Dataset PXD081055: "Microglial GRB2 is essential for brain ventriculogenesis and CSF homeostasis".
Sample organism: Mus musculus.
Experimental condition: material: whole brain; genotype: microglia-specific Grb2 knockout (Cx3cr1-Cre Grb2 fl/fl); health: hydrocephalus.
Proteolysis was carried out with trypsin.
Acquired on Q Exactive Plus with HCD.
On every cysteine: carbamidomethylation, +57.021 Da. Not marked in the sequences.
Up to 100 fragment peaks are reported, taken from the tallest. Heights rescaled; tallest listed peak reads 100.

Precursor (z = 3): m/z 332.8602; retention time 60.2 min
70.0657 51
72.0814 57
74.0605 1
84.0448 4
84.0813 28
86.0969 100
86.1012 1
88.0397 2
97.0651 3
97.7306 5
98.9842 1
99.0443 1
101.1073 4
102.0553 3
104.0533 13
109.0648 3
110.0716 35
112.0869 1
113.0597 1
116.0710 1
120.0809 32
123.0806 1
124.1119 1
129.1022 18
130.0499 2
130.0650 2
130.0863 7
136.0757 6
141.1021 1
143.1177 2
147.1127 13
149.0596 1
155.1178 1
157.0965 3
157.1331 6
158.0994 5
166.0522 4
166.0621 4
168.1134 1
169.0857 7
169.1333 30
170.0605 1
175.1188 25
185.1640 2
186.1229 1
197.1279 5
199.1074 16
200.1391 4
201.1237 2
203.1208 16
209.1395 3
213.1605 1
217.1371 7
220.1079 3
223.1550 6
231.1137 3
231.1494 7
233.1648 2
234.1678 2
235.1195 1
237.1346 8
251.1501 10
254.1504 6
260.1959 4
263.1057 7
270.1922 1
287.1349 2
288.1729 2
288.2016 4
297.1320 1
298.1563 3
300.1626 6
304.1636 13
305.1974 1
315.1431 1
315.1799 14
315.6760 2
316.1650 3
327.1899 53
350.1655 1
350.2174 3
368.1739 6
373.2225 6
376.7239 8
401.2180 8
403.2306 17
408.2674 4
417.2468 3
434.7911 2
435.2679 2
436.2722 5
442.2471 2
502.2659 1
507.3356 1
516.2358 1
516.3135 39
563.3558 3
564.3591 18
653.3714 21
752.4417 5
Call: LMVHLVER (99%)
Modified residues: none; Molecular formula: C44H77N13O11S; Theoretical neutral mass: 995.5586 Da; Intensity explained: 53%; Cleavages seen: 7 of 7; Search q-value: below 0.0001; Protein match: Serine/threonine-protein kinase 25 (Stk25, Q9Z2W1)
What each peak is:
mz,ion
72.0814,Imm-V
84.0448,Imm-E-H2O
86.0969,Imm-L/I
102.0553,Imm-E
104.0533,Imm-M
110.0716,Imm-H
112.0869,Imm-R-NH3
175.1188,y1
185.1640,int. LV-CO
203.1208,int. MV-CO
209.1395,int. VH-CO
213.1605,int. LV
217.1371,a2
223.1550,int. HL-CO
231.1137,int. MV
237.1346,int. VH
251.1501,int. HL
287.1349,y2-NH3
304.1636,y2
327.1899,y5(2+)
350.2174,int. VHL
368.1739,int. MVH
376.7239,y6(2+)
403.2306,y3
442.2471,y7(2+)
516.3135,y4
653.3714,y5
752.4417,y6